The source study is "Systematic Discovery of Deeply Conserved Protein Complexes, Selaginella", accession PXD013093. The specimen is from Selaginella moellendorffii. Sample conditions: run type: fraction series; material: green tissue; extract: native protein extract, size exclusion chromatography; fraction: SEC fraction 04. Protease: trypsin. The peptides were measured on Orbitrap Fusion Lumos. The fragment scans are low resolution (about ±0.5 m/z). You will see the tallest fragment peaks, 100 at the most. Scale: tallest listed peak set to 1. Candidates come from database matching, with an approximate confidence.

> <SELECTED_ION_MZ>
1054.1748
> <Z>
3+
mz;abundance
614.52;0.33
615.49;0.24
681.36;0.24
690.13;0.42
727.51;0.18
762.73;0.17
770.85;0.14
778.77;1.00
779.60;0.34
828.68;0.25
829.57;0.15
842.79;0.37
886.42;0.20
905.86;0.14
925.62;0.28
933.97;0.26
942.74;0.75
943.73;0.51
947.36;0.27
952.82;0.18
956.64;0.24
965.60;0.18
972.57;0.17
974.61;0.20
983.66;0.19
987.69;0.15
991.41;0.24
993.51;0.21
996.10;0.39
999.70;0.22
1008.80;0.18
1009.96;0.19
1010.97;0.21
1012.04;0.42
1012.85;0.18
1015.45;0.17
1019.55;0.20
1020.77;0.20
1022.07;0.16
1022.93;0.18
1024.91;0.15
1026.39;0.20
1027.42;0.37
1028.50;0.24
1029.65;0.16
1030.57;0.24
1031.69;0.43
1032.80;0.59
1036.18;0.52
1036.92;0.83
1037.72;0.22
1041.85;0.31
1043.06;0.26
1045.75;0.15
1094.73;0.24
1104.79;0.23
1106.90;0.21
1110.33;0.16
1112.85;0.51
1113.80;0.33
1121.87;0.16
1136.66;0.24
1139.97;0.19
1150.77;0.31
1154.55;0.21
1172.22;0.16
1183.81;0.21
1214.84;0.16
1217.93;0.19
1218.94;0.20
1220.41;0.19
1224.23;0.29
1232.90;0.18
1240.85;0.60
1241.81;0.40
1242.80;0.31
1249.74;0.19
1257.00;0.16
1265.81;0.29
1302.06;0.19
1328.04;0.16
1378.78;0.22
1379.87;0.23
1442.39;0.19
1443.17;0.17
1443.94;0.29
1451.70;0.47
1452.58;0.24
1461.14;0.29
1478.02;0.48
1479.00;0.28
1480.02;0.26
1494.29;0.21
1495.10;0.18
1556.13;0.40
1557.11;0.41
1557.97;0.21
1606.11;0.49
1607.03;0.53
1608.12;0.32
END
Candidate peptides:
1. VTM(ox)VDFNNALQEVQPAFGAAVNTLEM(ox)YR, 0.99
Chemical formula: C138H214N36O45S2 | Precursor mass error: +0.6 ppm | Cleavages seen: 12 of 27 | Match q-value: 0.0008 | Source protein: Vesicle-fusing ATPase (SELMODRAFT_236078, D8T4T8)
Marked peaks:
614.52  y4
727.51  y5
778.77  y14++
828.68  y6
829.57  y6 13C
842.79  y15++
942.74  y7
943.73  y7 13C
1008.80  b9
1041.85  y8
1104.79  b10-NH3
1110.33  b21++
1112.85  y9
1113.80  y9 13C
1121.87  b10
1183.81  y10
1217.93  b23++ or y22-H2O++
1240.85  y11
1241.81  y11 13C
1478.02  b13
1479.00  b13 13C
1556.13  y14
1557.11  y14 13C
1606.11  b14
1607.03  b14 13C